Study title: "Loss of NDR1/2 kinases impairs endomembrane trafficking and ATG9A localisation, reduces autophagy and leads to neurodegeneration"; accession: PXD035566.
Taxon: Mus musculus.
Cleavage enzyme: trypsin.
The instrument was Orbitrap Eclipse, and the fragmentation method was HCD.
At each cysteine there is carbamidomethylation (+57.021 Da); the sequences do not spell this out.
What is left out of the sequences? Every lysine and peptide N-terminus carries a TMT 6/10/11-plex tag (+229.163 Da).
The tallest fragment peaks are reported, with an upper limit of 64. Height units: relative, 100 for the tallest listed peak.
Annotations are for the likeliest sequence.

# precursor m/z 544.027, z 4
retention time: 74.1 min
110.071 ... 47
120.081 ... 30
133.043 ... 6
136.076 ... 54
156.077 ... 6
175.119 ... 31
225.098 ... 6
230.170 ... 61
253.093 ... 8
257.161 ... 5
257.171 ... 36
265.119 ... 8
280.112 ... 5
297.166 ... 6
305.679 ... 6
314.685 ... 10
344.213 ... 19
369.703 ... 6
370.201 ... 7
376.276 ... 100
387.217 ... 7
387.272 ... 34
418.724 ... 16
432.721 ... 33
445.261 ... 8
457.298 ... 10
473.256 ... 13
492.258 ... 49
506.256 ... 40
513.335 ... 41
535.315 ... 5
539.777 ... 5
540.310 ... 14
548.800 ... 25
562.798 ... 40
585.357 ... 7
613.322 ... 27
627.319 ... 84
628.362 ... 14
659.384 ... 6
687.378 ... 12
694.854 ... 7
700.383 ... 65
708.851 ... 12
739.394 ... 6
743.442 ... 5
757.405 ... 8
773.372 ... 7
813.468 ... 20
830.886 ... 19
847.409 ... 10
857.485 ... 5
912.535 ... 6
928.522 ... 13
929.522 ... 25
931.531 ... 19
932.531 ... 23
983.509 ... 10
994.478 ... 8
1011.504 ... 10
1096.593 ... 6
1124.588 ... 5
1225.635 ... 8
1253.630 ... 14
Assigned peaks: 376.276 is y1 +K | 513.335 is y2 +H | 257.171 is y2 2+ | 628.362 is y3 +D | 314.685 is y3 2+ | 757.405 is y4 +E | 344.213 is b1 +N | 432.721 is b5 2+ | 1011.504 is b6 +F | 506.256 is b6 2+ | 1124.588 is b7 +L | 562.798 is b7 2+ | 1253.630 is b8 +E | 627.319 is b8 2+ | 708.851 is b9 2+ +Y | 773.372 is b10 2+ +E | 830.886 is b11 2+ +D | 305.679 is y3-H2O 2+ | 739.394 is y4-H2O | 370.201 is y4-H2O 2+ | 540.310 is b3-NH3 | 687.378 is b4-NH3 | 847.409 is b5-NH3 | 994.478 is b6-NH3 | 983.509 is a6 | 1096.593 is a7 | 1225.635 is a8 | 539.777 is parent-NH3 4+ | 225.098 is int(DH-CO) | 253.093 is int(DH) | 110.071 is imm. H | 120.081 is imm. F | 133.043 is imm. C(cam) | 136.076 is imm. Y | 230.170 is cleaved tag
Call: NRGFCFLEYEDHK
Match probability: 0.99
PTMs: only the fixed ones | Theoretical neutral mass: 2172.0828 Da | Explained intensity: 63% | Backbone bonds with an ion: 9 of 12 | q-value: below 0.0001 | Neutral mass: 2172.079 Da
Looks chimeric with: NLQDLVR/2 at m/z 543.83, with 175.119 is y1 | 387.272 is y3 | 457.298 is b2 | 585.357 is b3 | 700.383 is b4 | 743.442 is y6 | 813.468 is b5 | 912.535 is b6